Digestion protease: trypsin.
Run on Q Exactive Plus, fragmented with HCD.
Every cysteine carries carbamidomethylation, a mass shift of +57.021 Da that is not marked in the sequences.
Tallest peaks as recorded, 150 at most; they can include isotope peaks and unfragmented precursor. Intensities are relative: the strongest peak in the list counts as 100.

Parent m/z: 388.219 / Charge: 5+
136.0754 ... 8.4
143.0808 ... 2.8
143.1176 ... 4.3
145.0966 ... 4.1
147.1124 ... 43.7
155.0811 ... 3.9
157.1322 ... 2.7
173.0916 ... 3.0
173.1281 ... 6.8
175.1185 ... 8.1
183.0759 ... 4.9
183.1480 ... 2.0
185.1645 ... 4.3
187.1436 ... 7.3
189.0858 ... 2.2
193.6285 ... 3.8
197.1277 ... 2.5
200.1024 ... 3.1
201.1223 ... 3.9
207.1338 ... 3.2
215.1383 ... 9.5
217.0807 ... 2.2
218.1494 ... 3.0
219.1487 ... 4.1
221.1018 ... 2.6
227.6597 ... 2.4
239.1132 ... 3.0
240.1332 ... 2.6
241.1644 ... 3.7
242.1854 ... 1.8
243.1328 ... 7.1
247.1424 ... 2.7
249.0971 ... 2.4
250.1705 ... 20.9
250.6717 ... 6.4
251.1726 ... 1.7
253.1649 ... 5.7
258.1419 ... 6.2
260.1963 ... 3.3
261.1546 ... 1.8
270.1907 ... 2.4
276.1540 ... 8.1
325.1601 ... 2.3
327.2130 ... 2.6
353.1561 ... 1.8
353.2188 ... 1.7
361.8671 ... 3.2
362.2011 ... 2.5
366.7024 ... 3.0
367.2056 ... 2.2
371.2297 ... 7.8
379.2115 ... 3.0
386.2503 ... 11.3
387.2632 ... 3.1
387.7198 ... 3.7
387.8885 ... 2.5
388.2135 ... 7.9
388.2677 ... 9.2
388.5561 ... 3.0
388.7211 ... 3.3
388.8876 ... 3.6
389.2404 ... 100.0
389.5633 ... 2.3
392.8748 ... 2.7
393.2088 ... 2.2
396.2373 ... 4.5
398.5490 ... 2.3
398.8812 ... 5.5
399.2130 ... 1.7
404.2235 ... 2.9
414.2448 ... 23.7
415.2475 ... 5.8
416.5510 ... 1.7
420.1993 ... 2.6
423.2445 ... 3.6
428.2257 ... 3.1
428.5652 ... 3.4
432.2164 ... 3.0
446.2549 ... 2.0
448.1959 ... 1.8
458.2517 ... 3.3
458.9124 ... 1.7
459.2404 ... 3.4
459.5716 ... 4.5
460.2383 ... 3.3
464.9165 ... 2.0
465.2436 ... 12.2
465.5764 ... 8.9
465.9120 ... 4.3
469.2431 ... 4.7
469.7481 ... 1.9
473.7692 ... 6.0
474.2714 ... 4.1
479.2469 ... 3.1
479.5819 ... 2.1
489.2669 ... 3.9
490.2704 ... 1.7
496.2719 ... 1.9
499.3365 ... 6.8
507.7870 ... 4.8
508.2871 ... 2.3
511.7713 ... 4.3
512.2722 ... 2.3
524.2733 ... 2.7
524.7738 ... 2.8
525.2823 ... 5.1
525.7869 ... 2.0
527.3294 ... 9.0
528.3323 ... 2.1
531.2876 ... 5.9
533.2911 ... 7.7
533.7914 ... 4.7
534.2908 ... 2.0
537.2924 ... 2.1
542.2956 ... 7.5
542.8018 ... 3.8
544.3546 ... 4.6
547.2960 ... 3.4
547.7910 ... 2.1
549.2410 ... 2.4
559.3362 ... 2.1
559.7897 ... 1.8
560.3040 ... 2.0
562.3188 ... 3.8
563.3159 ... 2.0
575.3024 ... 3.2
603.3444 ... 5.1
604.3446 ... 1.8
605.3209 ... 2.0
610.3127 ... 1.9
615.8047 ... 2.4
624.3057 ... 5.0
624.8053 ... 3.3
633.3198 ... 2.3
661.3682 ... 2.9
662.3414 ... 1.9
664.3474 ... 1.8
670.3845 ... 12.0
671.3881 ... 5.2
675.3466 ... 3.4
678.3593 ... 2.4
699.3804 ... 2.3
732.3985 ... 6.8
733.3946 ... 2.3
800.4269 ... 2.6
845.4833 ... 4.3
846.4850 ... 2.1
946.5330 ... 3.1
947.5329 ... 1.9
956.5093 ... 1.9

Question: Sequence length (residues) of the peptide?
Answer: Peptide length = 18 residues.

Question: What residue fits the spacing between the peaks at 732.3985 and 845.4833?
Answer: The gap comes to 113.0848. The residue that fits is leucine or isoleucine (L/I), residue mass 113.0841.

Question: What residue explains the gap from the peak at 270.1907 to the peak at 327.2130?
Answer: Delta = 57.0223; match: glycine (G) (residue mass 57.0215).

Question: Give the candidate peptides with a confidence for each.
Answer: LRGSLQAQHTLATRGAEK
Confidence: 99%

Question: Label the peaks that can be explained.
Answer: y1 = 147.1124; b2-NH3 = 253.1649; y2-H2O = 258.1419; b2 = 270.1907; y2 = 276.1540; b3 = 327.2130; y10+++ = 361.8671; y10+++ isotope = 362.2011; y7++ = 366.7024; y7++ isotope = 367.2056; a4 = 386.2503; b4-H2O = 396.2373; b4 = 414.2448; b4 isotope = 415.2475; y8++ = 423.2445; y12+++ = 428.2257; y9++ = 473.7692; y9++ isotope = 474.2714; b9++ = 496.2719; a5 = 499.3365; b5 = 527.3294; b5 isotope = 528.3323; y10-H2O++ = 533.2911; y10-H2O++ isotope = 533.7914; y10-H2O++ 2nd isotope = 534.2908; y10++ = 542.2956; y10++ isotope = 542.8018; b11++ = 603.3444; y6 = 661.3682; y7 = 732.3985; y8 = 845.4833; y8 isotope = 846.4850; y9 = 946.5330; y9 isotope = 947.5329

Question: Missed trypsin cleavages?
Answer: Yes, 2: after R2 and R14.